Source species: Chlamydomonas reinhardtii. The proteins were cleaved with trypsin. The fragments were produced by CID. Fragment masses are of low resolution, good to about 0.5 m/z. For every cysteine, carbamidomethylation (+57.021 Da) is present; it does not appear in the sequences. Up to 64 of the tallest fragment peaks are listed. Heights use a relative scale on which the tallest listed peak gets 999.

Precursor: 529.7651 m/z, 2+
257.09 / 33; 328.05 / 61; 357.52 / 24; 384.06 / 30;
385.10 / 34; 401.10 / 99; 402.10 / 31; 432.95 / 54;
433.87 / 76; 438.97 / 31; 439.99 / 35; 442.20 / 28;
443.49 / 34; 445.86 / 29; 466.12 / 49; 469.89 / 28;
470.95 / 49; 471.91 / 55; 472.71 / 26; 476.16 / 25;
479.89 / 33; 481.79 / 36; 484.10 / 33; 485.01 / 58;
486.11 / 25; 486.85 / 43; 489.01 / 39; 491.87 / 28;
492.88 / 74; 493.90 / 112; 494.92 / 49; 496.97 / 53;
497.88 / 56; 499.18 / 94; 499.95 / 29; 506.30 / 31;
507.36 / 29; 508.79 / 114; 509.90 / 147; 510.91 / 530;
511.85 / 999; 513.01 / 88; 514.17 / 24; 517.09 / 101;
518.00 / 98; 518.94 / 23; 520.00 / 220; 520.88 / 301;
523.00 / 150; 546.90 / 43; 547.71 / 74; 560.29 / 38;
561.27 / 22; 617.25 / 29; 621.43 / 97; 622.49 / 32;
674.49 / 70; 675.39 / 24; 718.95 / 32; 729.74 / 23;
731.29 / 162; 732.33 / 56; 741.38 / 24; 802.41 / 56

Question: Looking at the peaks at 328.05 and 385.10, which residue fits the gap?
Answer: The gap is 57.05, which matches glycine (G), residue mass 57.02.

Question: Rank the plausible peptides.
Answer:
  GGAAAGGGADVQK: near certain, 99%

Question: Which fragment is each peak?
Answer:
328.05 → b5+
385.10 → b6+
442.20 → b7+
499.18 → b8+
520.88 → precursor-H2O++
560.29 → y5+
617.25 → y6+
731.29 → y8+
732.33 → y8+ isotope
802.41 → y9+

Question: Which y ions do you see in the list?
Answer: y5, y6, y8 and y9.